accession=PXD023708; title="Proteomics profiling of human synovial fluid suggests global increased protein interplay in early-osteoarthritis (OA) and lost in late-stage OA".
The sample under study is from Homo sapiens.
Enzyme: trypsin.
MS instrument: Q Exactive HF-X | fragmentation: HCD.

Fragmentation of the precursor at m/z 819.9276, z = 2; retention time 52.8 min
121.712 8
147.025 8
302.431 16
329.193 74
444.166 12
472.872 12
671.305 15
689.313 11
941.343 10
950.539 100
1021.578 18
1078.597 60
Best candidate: SSETGVGAPISGPGIPGR (prob. 60%)
Precursor neutral mass: 1637.841 Da
Fragment ions: 950.539 -> y10+; 329.193 -> y3+; 1078.597 -> y12+; 1021.578 -> y11+; 671.305 -> b8-H2O+; 689.313 -> b8+